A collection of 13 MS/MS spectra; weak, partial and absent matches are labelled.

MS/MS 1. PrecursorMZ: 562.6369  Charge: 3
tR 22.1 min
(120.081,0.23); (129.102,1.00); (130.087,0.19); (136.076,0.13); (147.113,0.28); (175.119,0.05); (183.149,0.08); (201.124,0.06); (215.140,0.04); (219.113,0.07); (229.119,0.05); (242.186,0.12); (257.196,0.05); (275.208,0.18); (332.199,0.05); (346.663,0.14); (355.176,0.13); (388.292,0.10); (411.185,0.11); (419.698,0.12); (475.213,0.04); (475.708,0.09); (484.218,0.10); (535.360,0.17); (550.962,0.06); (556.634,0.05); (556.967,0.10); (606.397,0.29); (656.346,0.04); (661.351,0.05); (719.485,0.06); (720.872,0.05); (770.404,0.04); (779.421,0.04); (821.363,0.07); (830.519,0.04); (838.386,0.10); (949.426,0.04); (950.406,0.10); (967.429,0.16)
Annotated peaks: 147.113 is y1+ +K | 275.208 is y2+ +K | 388.292 is y3+ +L | 535.360 is y4+ +F | 606.397 is y5+ +A | 719.485 is y6+ +I | 838.386 is b7+ | 419.698 is b7++ | 967.429 is b8+ +E | 484.218 is b8++ | 770.404 is b13++ | 129.102 is y1-H2O+ | 130.087 is y1-NH3+ | 257.196 is y2-H2O+ | 830.519 is y7-H2O+ | 656.346 is y11-H2O++ | 720.872 is y12-H2O++ | 821.363 is b7-NH3+ | 411.185 is b7-NH3++ | 949.426 is b8-H2O+ | 950.406 is b8-NH3+ | 475.213 is b8-H2O++ | 475.708 is b8-NH3++ | 556.634 is prec-H2O+++ | 556.967 is prec-NH3+++ | 201.124 is int. SL | 219.113 is int. AF | 229.119 is int. VE | 242.186 is int. LK | 332.199 is int. IAF | 120.081 is Imm-F
Sequence: KVESLQEEIAFLKK, carrying an aluminium ion in place of three protons (+23.958 Da) at an undetermined site
Posterior probability: 90%
Taxon: Homo sapiens

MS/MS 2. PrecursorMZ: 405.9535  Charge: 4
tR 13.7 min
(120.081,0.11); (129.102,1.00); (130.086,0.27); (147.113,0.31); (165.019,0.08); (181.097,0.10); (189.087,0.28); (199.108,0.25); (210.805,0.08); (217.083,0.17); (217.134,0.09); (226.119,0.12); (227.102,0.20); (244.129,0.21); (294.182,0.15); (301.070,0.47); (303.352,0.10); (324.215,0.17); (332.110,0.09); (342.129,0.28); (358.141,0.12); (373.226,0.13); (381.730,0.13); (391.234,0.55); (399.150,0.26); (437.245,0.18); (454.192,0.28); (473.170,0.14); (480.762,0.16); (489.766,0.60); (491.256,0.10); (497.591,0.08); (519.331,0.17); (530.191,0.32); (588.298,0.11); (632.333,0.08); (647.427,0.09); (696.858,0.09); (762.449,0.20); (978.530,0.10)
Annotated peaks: no assignments
Sequence: unknown

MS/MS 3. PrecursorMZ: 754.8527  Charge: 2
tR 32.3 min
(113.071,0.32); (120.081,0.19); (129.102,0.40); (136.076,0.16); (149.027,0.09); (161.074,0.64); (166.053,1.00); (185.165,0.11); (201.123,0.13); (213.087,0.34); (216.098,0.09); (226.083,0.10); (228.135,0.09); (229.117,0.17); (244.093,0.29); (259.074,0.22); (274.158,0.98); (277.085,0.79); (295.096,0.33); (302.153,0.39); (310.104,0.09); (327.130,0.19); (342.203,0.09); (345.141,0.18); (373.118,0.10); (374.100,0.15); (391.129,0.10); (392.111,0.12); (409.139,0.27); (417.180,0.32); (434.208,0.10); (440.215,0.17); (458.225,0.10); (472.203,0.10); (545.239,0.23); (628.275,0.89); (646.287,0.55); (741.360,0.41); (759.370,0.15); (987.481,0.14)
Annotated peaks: 166.053 is y1+ +M[Oxidation] | 295.096 is y2+ +E | 409.139 is y3+ +N | 302.153 is b2+ +[Carbamidomethyl]-ML | 417.180 is b3+ +D | 545.239 is b4+ +Q | 646.287 is b5+ +T | 759.370 is b6+ +L | 987.481 is b8+ +LD | 277.085 is y2-H2O+ | 345.141 is y3-CH4SO+ | 391.129 is y3-H2O+ | 392.111 is y3-NH3+ | 458.225 is y4-CH4SO+ | 628.275 is b5-H2O+ | 741.360 is b6-H2O+ | 161.074 is a1+ | 274.158 is a2+ | 201.123 is int. LD-CO | 216.098 is int. DQ-CO | 228.135 is int. LN | 229.117 is int. LD | 244.093 is int. DQ | 342.203 is int. LLD | 472.203 is int. DLNE
Sequence: [Carbamidomethyl]-MLDQTLLDLNEM[Oxidation]
Posterior probability: 75%

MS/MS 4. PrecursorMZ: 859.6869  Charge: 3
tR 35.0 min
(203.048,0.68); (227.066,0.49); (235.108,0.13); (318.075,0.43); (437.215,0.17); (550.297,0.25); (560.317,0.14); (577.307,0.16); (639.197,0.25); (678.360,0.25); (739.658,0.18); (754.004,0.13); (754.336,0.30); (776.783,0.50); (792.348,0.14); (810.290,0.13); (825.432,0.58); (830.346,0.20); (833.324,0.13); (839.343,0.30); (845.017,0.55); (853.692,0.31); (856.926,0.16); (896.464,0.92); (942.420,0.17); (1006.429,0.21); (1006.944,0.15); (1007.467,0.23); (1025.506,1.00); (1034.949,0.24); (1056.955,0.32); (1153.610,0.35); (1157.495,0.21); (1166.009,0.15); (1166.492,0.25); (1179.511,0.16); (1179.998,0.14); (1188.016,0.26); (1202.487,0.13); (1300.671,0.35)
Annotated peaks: 437.215 is y3+ +FDR | 550.297 is y4+ +L | 678.360 is y5+ +Q | 825.432 is y6+ +F | 896.464 is y7+ +A | 1025.506 is y8+ +E | 1153.610 is y9+ +K | 577.307 is y9++ | 1300.671 is y10+ +F | 776.783 is b12++ | 856.926 is y14-NH3++ | 853.692 is prec-H2O+++
Sequence: C[Carbamidomethyl]DFT[Phospho]EDQTAEFKEAFQLFDR
Posterior probability: 55%
Runners-up: C[Carbamidomethyl]DFTEDQT[Phospho]AEFKEAFQLFDR 30%
The site of the modification is ambiguous.
Taxon: Homo sapiens

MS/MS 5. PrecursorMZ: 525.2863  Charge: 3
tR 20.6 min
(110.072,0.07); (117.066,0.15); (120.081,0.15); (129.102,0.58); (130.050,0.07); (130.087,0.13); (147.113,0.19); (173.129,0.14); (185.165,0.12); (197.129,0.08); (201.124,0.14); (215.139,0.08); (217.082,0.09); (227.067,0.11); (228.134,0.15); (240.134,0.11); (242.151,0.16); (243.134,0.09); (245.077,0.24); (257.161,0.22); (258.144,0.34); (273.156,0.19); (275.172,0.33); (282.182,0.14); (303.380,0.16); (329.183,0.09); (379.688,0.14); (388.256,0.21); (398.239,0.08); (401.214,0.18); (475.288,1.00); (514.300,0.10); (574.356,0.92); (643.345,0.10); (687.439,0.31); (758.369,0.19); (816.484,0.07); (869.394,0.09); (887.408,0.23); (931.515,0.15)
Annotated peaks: 147.113 is y1+ +K | 275.172 is y2+ +Q | 388.256 is y3+ +L | 475.288 is y4+ +S | 574.356 is y5+ +V | 687.439 is y6+ +L | 816.484 is y7+ +E | 931.515 is y8+ +D | 273.156 is b2+ +[Carbamidomethyl]-SK | 401.214 is b3+ +Q | 514.300 is b4+ +L | 643.345 is b5+ +E | 758.369 is b6+ +D | 379.688 is b6++ | 887.408 is b7+ +E | 129.102 is y1-H2O+ | 130.087 is y1-NH3+ | 257.161 is y2-H2O+ | 258.144 is y2-NH3+ | 869.394 is b7-H2O+ | 117.066 is a1+ | 173.129 is int. SL-CO | 201.124 is int. SL | 215.139 is int. LE-CO | 217.082 is int. ED-CO | 227.067 is int. ED-H2O | 242.151 is int. QL | 243.134 is int. LE | 245.077 is int. ED | 329.183 is int. SLQ
Sequence: [Carbamidomethyl]-SKQLEDELVSLQK
Posterior probability: 55%
Runners-up: SK[Carbamidomethyl]QLEDELVSLQK 20%
The site of the modification is ambiguous.

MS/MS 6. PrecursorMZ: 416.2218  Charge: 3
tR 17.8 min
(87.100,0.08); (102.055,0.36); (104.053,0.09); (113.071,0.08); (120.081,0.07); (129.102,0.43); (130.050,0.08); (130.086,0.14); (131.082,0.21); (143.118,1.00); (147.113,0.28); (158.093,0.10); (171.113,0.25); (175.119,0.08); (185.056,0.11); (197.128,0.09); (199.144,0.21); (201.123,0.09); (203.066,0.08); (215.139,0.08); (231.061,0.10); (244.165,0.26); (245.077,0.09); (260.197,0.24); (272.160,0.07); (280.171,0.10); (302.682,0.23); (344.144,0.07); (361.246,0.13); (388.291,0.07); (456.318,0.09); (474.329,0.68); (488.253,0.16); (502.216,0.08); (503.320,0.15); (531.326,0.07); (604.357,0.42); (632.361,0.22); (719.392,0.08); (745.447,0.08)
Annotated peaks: 147.113 is y1+ +K | 260.197 is y2+ +L | 388.291 is y3+ +K | 503.320 is y4+ +D | 632.361 is y5+ +E | 745.447 is y6+ +L | 488.253 is y8++ +DD | 272.160 is b2+ +[Carbamidomethyl]-TI | 502.216 is b4+ +DD | 129.102 is y1-H2O+ | 130.086 is y1-NH3+ | 131.082 is a1+ | 244.165 is a2+ | 344.144 is int. IDD | 102.055 is Imm-E
Sequence: [Carbamidomethyl]-TIDDLEDKLK
Posterior probability: 65%

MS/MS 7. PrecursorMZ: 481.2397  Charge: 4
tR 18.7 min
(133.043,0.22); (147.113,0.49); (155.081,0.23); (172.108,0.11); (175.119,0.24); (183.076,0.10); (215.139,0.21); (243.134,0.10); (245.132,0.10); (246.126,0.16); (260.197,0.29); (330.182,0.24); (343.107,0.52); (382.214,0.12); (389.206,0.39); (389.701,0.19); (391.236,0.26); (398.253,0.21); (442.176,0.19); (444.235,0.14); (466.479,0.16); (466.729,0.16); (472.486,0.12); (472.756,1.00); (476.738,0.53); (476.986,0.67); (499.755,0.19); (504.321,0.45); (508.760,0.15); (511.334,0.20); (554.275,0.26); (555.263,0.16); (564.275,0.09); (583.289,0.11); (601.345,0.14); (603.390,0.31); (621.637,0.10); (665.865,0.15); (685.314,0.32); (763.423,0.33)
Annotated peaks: 175.119 is y1+ +R | 330.182 is y5++ | 444.235 is y7++ +LD | 508.760 is y8++ +E | 398.253 is b3+ +RIQ | 511.334 is b4+ +L | 389.206 is b6++ +VE[Cation:Ca] | 583.289 is b14+++ | 499.755 is y8-H2O++ | 564.275 is y9-H2O++ | 476.738 is prec-H2O++++ | 476.986 is prec-NH3++++
Sequence: RIQLVEEELDRAQER with a calcium ion in place of two protons (+37.947 Da) (unlocalised)
Posterior probability: 90%

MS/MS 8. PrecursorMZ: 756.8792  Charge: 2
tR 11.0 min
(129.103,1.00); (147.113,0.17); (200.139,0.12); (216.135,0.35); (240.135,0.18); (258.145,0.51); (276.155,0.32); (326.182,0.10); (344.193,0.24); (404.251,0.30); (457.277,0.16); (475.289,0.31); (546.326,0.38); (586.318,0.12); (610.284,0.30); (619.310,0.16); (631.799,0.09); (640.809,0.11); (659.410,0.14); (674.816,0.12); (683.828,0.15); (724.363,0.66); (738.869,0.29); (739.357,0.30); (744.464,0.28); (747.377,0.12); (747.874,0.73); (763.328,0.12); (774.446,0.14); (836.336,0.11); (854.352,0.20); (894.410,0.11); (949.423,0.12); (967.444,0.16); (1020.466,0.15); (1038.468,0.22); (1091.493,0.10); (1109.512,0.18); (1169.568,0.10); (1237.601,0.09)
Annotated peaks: 147.113 is y1+ +K | 276.155 is y2+ +E | 404.251 is y3+ +K | 475.289 is y4+ +A | 546.326 is y5+ +A | 659.410 is y6+ +I | 1169.568 is y10+ | 216.135 is b2+ +SK | 344.193 is b3+ +Q | 457.277 is b4+ +L | 586.318 is b5+ +E | 854.352 is b7+ +ED[Cation:Al] | 967.444 is b8+ +I | 1038.468 is b9+ +A | 1109.512 is b10+ +A | 1237.601 is b11+ +K | 619.310 is b11++ | 683.828 is b12++ +E | 129.103 is y1-H2O+ | 258.145 is y2-H2O+ | 640.809 is y11-NH3++ | 326.182 is b3-H2O+ | 836.336 is b7-H2O+ | 949.423 is b8-H2O+ | 1020.466 is b9-H2O+ | 1091.493 is b10-H2O+ | 674.816 is b12-H2O++ | 747.874 is prec-H2O++ | 200.139 is int. AK
Sequence: SKQLEEDIAAKEK with an aluminium ion in place of three protons (+23.958 Da) (unlocalised)
Posterior probability: 90%
Taxon: Homo sapiens

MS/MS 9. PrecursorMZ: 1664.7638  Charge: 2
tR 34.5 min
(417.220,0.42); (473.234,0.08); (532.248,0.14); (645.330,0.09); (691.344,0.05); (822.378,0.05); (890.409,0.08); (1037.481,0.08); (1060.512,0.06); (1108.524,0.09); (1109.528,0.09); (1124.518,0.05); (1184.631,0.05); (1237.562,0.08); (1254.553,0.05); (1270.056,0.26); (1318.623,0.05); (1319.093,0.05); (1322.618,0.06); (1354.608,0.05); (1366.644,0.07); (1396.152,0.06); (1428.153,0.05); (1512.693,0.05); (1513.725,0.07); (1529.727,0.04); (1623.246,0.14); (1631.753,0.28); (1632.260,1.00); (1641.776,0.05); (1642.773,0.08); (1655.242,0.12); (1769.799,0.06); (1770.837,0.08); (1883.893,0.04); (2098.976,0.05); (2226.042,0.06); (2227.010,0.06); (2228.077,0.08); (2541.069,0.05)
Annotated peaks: 417.220 is y3+ +QNR | 532.248 is y4+ +D | 645.330 is y5+ +I | 890.409 is y7+ +NM | 1037.481 is y8+ +F | 1108.524 is y9+ +A | 1237.562 is y10+ +E | 1641.776 is y13+ +EFK | 1770.837 is y14+ +Q[Deamidated] | 1883.893 is y15+ +I | 2098.976 is y17+ +SQ | 2227.010 is y18+ +Q | 473.234 is b5+ | 691.344 is b7+ +FA | 2226.042 is b20-CH4SO+ | 1631.753 is prec-CH4SO++ | 1655.242 is prec-NH3++ | 1109.528 is y9+ isotope | 1632.260 is prec-CH4SO++ isotope | 1642.773 is y13+ isotope
Sequence: ATSNVFAM[Oxidation]FDQSQIQ[Deamidated]EFKEAFNMIDQNR as its M+2 isotope
Posterior probability: 80%
Runners-up: ATSNVFAM[Oxidation]FDQSQ[Deamidated]IQEFKEAFNMIDQNR as its M+2 isotope 5%

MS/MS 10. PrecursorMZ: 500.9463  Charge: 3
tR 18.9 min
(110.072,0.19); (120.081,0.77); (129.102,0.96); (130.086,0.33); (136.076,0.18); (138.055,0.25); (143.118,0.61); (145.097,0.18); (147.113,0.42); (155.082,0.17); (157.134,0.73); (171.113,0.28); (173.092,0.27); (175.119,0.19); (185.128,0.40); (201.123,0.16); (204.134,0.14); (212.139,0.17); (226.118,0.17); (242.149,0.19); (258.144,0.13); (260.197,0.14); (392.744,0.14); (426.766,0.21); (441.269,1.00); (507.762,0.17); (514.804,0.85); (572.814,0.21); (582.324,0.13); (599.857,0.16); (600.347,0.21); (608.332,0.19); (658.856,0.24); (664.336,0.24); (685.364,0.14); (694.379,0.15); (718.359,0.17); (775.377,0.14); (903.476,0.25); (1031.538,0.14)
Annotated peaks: 147.113 is y1+ +K | 718.359 is y6+ | 903.476 is y7+ +K[Carbamidomethyl] | 1031.538 is y8+ +Q | 572.814 is y9++ +L | 608.332 is y10++ +A | 658.856 is y11++ +T | 694.379 is y12++ +A | 185.128 is b2+ +LA | 129.102 is y1-H2O+ | 130.086 is y1-NH3+ | 258.144 is y2-H2O+ | 507.762 is y8-NH3++ | 685.364 is y12-H2O++ | 157.134 is a2+
Sequence: LATALQK[Carbamidomethyl]LEEAEK
Posterior probability: 50%
Runners-up: LATALQKLE[Carbamidomethyl]EAEK 10%; LATALQKLEE[Carbamidomethyl]AEK 10%
The site of the modification is ambiguous.

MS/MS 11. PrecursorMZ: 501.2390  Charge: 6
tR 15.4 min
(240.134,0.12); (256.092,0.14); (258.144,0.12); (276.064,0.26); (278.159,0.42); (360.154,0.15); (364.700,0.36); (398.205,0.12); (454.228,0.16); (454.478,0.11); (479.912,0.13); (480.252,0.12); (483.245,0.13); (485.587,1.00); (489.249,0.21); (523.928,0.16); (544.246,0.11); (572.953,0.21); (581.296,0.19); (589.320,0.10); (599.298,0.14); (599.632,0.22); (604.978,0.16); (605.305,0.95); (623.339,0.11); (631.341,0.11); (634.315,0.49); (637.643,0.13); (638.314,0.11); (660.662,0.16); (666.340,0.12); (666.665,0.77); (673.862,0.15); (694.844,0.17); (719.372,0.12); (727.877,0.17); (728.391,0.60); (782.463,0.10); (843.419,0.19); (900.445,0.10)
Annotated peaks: 278.159 is y4++ | 581.296 is y10++ | 727.877 is y12++ +HR | 485.587 is y12+++ | 523.928 is y13+++ +N[Deamidated] | 572.953 is y14+++ +F | 605.305 is y15+++ +P | 634.315 is y16+++ +S | 666.665 is y17+++ +P | 258.144 is b3+ +VAS | 719.372 is y12-NH3++ | 240.134 is b3-H2O+ | 398.205 is b5-H2O+ | 276.064 is int. C[Carbamidomethyl]D | 360.154 is int. PFN[Deamidated]
Sequence: VASASAGSC[Carbamidomethyl]DVPSPFN[Deamidated]HRPGSHLDSHRR
Posterior probability: 65%
Runners-up: VASASAGSC[Carbamidomethyl]DVPSPFNHRPGSHLDSHRR as its M+1 isotope 5%
The extra dalton could be deamidation or an isotope peak.

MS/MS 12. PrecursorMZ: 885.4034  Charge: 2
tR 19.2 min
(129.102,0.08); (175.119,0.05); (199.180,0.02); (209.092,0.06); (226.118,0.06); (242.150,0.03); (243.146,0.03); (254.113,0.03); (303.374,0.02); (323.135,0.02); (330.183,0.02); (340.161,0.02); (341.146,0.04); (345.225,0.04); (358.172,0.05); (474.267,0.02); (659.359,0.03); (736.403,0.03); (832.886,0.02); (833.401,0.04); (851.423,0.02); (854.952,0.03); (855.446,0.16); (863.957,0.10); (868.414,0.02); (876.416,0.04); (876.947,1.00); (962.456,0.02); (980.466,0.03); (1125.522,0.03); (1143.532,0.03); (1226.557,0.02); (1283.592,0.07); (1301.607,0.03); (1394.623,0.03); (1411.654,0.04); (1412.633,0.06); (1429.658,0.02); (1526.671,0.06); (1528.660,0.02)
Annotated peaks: 175.119 is y1+ +R | 345.225 is y3+ +GL | 474.267 is y4+ +E | 736.403 is y6+ +YV | 851.423 is y7+ +D | 980.466 is y8+ +E | 1143.532 is y9+ +Y | 1301.607 is y11+ +GT | 1429.658 is y12+ +Q | 226.118 is b2+ +N[Ammonia-loss]K | 341.146 is b3+ +D | 962.456 is y8-H2O+ | 1125.522 is y9-H2O+ | 1283.592 is y11-H2O+ | 1411.654 is y12-H2O+ | 1412.633 is y12-NH3+ | 1526.671 is y13-H2O+ | 209.092 is b2-NH3+ | 323.135 is b3-H2O+
Sequence: N[Ammonia-loss]KDQGTYEDYVEGLR
Posterior probability: 40%
Runners-up: NKDQ[Ammonia-loss]GTYEDYVEGLR 25%
The site of the modification is ambiguous.

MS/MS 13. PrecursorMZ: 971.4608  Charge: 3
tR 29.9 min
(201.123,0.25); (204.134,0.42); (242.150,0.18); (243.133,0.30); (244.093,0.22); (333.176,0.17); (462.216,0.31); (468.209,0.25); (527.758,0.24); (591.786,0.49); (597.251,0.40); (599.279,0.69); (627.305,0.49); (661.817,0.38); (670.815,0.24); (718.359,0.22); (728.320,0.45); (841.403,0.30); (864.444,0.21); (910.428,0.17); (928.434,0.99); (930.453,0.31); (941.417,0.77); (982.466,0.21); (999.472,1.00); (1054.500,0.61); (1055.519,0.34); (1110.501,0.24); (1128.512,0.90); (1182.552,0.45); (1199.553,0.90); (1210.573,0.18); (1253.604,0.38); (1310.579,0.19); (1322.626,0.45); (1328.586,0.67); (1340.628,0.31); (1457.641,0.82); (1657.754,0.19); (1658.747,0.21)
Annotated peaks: 204.134 is y2+ +GK | 333.176 is y3+ +E | 462.216 is y4+ +E | 599.279 is y5+ +H | 728.320 is y6+ +E | 841.403 is y7+ +L | 928.434 is y8+ +S | 999.472 is y9+ +A | 1128.512 is y10+ +E | 1199.553 is y11+ +A | 1328.586 is y12+ +E | 1457.641 is y13+ +E | 910.428 is y8-H2O+ | 1110.501 is y10-H2O+ | 1310.579 is y12-H2O+ | 468.209 is b4-H2O+ | 597.251 is b5-H2O+ | 941.417 is b8-H2O+ | 1054.500 is b9-H2O+ | 527.758 is b9-H2O++ | 1182.552 is b10-H2O+ | 591.786 is b10-H2O++ | 1253.604 is b11-H2O+ | 627.305 is b11-H2O++ | 201.123 is a2+ | 242.150 is int. LQ | 243.133 is int. EL
Sequence: Q[Deamidated]VEQEKSELQAALEEAEASLEHEEGK
Posterior probability: 65%
Runners-up: QVEQ[Deamidated]EKSELQAALEEAEASLEHEEGK 10%; QVEQEKSELQ[Deamidated]AALEEAEASLEHEEGK 5%
The site of the modification is ambiguous.
Taxon: Homo sapiens

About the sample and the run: The origin of the sample is Homo sapiens. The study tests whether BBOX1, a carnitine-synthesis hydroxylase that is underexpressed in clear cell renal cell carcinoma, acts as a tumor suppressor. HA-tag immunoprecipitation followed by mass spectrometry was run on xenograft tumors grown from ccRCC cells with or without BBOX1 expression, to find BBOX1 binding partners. Sample details: material: cell-derived xenograft tumor; extract: HA-agarose immunoprecipitate, tryptic digest. The digesting enzyme was trypsin. Instrument and fragmentation method: Q Exactive HF, HCD.